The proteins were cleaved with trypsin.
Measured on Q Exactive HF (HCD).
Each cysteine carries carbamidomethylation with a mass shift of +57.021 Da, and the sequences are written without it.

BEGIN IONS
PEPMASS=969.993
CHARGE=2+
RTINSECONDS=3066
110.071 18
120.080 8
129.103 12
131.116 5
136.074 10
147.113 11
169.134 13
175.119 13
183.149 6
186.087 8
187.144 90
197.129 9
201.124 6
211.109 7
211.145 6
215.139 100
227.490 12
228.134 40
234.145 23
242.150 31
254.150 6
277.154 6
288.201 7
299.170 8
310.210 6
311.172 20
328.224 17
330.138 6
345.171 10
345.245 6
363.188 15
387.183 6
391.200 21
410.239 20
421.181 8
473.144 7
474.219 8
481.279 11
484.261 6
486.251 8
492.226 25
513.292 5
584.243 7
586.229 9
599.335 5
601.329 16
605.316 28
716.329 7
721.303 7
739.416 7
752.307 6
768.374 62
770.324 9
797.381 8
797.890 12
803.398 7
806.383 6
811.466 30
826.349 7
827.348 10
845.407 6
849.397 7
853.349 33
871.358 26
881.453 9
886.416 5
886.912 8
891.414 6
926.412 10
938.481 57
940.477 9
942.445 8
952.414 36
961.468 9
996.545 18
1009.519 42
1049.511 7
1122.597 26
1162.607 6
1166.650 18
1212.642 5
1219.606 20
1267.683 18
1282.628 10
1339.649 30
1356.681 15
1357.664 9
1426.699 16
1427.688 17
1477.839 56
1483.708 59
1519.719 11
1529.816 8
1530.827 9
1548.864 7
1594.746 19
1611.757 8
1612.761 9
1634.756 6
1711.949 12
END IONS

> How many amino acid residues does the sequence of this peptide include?
It contains 18 residues.

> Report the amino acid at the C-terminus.
Lysine (K).

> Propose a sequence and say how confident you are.
TLLQGSGCLAGIYLEESK 0.99

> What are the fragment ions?
m/z 215.139: b2
m/z 187.144: a2
m/z 768.374: y6
m/z 1483.708: y14
m/z 938.481: y8
m/z 1009.519: y9
m/z 242.150: int(LQ)
m/z 1339.649: y12
m/z 605.316: y5
m/z 1122.597: y10
m/z 492.226: y4
m/z 234.145: y2
m/z 1594.746: y15-NH3
m/z 328.224: b3
m/z 1426.699: y13
m/z 363.188: y3
m/z 797.890: y15-NH3++
m/z 129.103: y1-H2O
m/z 147.113: y1
m/z 1282.628: y11
m/z 345.171: y3-H2O
m/z 136.074: Y immonium
m/z 881.453: y7
m/z 197.129: b2-H2O
m/z 1612.761: y15 iso1
m/z 961.468: prec-NH3++
m/z 186.087: int(QG)
m/z 797.381: y15-H2O++
m/z 474.219: y4-H2O
m/z 299.170: int(LQG)
m/z 1611.757: y15
m/z 310.210: b3-H2O
m/z 277.154: int(IY)
m/z 330.138: int(QGSG)
m/z 806.383: y15++

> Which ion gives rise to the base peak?
The ion at m/z 215.139 is b2, corresponding to the first 2 residues (TL), charge 1+.

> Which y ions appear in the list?
y1, y2, y3, y4, y5, y6, y7, y8, y9, y10, y11, y12, y13, y14 and y15.

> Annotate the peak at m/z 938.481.
m/z 938.481 is identified as y8, representing the last 8 residues (GIYLEESK), charge 1+.